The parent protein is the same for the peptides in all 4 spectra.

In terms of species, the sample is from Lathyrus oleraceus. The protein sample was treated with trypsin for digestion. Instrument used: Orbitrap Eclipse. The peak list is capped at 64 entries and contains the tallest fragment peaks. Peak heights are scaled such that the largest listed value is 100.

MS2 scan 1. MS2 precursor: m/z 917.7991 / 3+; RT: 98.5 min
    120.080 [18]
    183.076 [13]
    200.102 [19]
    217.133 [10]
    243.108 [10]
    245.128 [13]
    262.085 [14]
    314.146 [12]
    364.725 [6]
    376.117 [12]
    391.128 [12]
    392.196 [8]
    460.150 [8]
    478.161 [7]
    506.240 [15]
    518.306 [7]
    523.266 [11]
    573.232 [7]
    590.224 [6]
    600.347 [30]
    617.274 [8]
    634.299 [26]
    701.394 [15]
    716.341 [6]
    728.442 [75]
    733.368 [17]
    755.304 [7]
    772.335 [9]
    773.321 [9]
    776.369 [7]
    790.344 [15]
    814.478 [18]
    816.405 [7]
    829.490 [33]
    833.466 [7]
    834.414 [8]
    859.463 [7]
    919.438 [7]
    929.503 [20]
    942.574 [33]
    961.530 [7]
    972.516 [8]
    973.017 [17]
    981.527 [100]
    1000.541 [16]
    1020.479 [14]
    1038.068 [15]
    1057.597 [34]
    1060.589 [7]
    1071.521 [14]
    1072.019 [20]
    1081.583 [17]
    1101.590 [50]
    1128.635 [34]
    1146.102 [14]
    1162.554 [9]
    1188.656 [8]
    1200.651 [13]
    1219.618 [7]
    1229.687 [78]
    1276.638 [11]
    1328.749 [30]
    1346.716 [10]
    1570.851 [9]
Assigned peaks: 120.080 is immonium F; 183.076 is b2-NH3+; 200.102 is b2+; 217.133 is internal PF-CO; 243.108 is internal QN; 245.128 is internal PF; 262.085 is internal NM[Oxidation]; 314.146 is b3+; 364.725 is y6++; 391.128 is internal NM[Oxidation]E; 392.196 is internal PFF; 478.161 is internal NM[Oxidation]ES; 506.240 is internal PFFN; 518.306 is y4+; 590.224 is b5+; 634.299 is internal PFFNQ; 728.442 is y6+; 733.368 is internal PFFNQV; 772.335 is b7-H2O+; 773.321 is b7-NH3+; 790.344 is b7+; 829.490 is y7+; 859.463 is y15++; 942.574 is y8+; 972.516 is y17-H2O++; 973.017 is y17-NH3++; 981.527 is y17++; 1038.068 is y18++; 1057.597 is y9+; 1081.583 is y19++; 1128.635 is y10+; 1146.102 is y20++; 1219.618 is y21++; 1229.687 is y11+; 1276.638 is y22++; 1328.749 is y12+; 1570.851 is y14+
Best candidate: AQNM[Oxidation]ESLPFFNQVTADLTPLNTRK
Conf.: secure

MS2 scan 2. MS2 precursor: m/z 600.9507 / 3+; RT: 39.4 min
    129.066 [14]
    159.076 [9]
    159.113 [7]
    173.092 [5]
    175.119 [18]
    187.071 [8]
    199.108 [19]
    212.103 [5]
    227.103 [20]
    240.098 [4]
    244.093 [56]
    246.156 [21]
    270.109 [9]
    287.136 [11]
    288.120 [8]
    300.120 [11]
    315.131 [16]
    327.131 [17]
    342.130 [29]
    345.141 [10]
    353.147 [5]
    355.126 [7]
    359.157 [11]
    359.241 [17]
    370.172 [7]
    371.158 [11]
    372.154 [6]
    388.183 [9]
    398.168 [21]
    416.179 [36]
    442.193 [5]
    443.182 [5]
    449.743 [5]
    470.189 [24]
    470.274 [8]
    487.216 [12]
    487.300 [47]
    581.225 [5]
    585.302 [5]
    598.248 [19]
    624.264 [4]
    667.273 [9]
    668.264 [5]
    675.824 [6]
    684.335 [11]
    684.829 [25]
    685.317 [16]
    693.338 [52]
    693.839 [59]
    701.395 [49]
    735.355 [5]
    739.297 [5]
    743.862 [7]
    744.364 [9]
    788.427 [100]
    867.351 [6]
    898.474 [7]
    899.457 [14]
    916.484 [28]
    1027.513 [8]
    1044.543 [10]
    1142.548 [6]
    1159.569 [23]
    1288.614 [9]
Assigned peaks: 129.066 is b2+; 159.076 is internal AD-CO; 173.092 is internal AT; 175.119 is y1+; 187.071 is internal AD; 199.108 is internal TP; 227.103 is internal PE; 244.093 is b3+; 246.156 is y2+; 270.109 is internal DAT-H2O; 287.136 is a4+; 288.120 is internal DAT; 315.131 is b4+; 342.130 is internal PED; 359.157 is internal ADAT; 359.241 is y3+; 372.154 is internal DQQ; 388.183 is a5+; 398.168 is b5-H2O+; 416.179 is b5+; 449.743 is y8-H2O++; 470.189 is internal PEDQ; 470.274 is y4-NH3+; 487.300 is y4+; 585.302 is y5-NH3+; 598.248 is internal PEDQQ; 624.264 is b7-H2O+; 684.335 is y12-H2O++; 684.829 is y12-NH3++; 693.338 is y12++; 693.839 is y12++ M+1; 701.395 is y6+; 735.355 is y13-NH3++; 739.297 is b8-H2O+; 743.862 is y13++; 744.364 is y13++ M+1; 788.427 is y7+; 867.351 is b9-H2O+; 898.474 is y8-H2O+; 899.457 is y8-NH3+; 916.484 is y8+; 1027.513 is y9-NH3+; 1044.543 is y9+; 1142.548 is y10-NH3+; 1159.569 is y10+; 1288.614 is y11+
Best candidate: GADATPEDQQSVDQIAR
Conf.: secure

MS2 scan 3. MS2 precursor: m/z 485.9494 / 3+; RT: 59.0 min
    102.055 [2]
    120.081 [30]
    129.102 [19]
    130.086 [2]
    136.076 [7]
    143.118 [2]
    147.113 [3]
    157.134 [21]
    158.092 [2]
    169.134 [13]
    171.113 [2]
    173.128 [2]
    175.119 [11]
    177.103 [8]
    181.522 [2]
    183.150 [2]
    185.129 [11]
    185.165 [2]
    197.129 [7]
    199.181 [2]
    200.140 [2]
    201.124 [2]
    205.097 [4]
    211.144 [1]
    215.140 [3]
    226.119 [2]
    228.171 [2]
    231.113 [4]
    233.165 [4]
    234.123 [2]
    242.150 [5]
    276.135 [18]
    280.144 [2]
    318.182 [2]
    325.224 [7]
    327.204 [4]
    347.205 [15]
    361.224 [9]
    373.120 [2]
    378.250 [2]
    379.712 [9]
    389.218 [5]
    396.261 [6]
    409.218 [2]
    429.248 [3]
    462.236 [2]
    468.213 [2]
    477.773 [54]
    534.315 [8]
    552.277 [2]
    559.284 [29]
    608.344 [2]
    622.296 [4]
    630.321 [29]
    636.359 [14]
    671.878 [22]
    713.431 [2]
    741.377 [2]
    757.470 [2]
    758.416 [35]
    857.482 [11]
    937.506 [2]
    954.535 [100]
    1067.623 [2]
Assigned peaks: 120.081 is immonium F; 157.134 is a2+; 158.092 is y1-NH3+; 169.134 is internal PV-CO; 175.119 is y1+; 177.103 is internal GF-CO; 183.150 is internal IP-CO; 185.129 is b2+; 197.129 is internal PV; 200.140 is internal KA; 205.097 is internal GF; 211.144 is internal IP; 228.171 is internal VK; 242.150 is b3+; 276.135 is internal AGF; 280.144 is y5++; 318.182 is internal GFI; 325.224 is internal PVK; 347.205 is y3+; 361.224 is a4+; 379.712 is y7++; 389.218 is b4+; 396.261 is internal PVKA; 429.248 is y8++; 462.236 is y4+; 477.773 is y9++; 534.315 is y10++; 559.284 is y5+; 608.344 is internal PVKAPD; 630.321 is y6+; 636.359 is y12++; 671.878 is y13++; 758.416 is y7+; 857.482 is y8+; 937.506 is y9-NH3+; 954.535 is y9+; 1067.623 is y10+
Best candidate: IAGFIPVKAPDTAR
Conf.: secure

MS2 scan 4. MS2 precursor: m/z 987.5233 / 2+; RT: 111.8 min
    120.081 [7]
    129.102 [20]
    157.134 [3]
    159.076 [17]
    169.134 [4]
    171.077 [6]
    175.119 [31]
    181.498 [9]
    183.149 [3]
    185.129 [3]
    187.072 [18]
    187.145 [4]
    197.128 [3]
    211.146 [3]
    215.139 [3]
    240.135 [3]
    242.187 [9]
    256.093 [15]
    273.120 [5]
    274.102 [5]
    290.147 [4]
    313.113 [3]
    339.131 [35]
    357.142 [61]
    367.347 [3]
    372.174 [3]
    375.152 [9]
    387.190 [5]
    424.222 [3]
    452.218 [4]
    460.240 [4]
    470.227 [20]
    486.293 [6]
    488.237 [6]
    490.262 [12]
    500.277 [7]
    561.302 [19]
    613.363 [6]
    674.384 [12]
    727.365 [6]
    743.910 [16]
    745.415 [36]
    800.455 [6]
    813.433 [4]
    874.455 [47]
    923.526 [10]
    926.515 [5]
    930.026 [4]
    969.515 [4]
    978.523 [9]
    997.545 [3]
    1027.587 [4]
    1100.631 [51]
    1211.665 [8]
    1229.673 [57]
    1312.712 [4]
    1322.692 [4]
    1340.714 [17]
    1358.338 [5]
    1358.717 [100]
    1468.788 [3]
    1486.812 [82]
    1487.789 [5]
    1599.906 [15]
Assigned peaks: 157.134 is internal AI-CO; 159.076 is a2+; 175.119 is y1+; 185.129 is internal AI; 187.072 is b2+; 187.145 is internal TI-CO; 197.128 is internal TI-H2O; 215.139 is internal TI; 242.187 is internal IK; 256.093 is b3-H2O+; 273.120 is y2-NH3+; 274.102 is b3+; 290.147 is y2+; 357.142 is b4-H2O+; 372.174 is internal EEL; 375.152 is b4+; 387.190 is internal KEE; 460.240 is a5+; 470.227 is b5-H2O+; 488.237 is b5+; 490.262 is y4+; 561.302 is y5+; 674.384 is y6+; 727.365 is b7-H2O+; 743.910 is y13++; 745.415 is y7+; 800.455 is y14++; 874.455 is y8+; 978.523 is prec-H2O++; 1100.631 is y10+; 1211.665 is y11-H2O+; 1229.673 is y11+; 1340.714 is y12-H2O+; 1358.717 is y12+; 1468.788 is y13-H2O+; 1486.812 is y13+; 1599.906 is y14+
Best candidate: DASTIKEELLEAIASLDR
Conf.: secure

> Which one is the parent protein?
Plastid-lipid-associated protein 4 (KIW84_015819, A0A9D5BRU4, Pisum sativum).

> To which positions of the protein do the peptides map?
DASTIKEELLEAIASLDR (73-90), GADATPEDQQSVDQIAR (91-107), AQNMESLPFFNQVTADLTPLNTRK (163-186), IAGFIPVKAPDTAR (196-209).

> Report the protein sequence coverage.
73 of 245 residues (30%).